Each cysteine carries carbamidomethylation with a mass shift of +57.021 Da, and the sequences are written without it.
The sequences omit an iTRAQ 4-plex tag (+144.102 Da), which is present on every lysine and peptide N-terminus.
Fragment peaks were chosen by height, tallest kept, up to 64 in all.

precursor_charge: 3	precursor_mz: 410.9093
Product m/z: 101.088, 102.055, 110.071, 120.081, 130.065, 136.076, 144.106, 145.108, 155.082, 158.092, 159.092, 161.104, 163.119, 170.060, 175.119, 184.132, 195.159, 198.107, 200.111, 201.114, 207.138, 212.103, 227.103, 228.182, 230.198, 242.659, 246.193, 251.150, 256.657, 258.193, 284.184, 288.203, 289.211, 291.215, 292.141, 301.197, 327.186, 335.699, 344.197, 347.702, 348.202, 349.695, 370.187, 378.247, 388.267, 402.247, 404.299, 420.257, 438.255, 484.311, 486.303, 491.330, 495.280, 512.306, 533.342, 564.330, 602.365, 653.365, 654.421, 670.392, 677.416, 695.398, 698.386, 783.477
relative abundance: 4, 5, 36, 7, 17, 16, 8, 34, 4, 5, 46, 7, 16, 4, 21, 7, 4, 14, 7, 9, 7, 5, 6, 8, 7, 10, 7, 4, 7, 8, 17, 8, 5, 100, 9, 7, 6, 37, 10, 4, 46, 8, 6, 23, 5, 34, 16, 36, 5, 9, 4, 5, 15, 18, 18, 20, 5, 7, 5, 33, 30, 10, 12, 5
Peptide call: RPGGWLEK (98%)
Modifications: only the fixed ones | Chemical formula: C51[13C]6H91N15[15N]2O13 | Theoretical neutral mass: 1229.7124 Da | Cleavages seen: 4 of 7 | Organism: Mus musculus | Neutral mass: 1229.706 Da
Fragment matches: y(1) at 291.215; W immonium at 159.092; y(2) at 420.257; intact tag at 145.108; y(2)-H2O at 402.247; a(5) at 670.392; b(4) at 512.306; y(3) at 533.342; b(4)-NH3 at 495.280; b(5) at 698.386; a(4) at 484.311; b(5)(2+) at 349.695; b(4)(2+) at 256.657; internal PGG at 212.103; E immonium at 102.055; b(3)-NH3 at 438.255

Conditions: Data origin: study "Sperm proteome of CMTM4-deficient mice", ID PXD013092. The analysed material came from Mus musculus. Sample conditions: material: sperm; itraq mix: Cmtm4 knockout and wild type. Cleavage enzyme: trypsin. Data acquired on Q Exactive.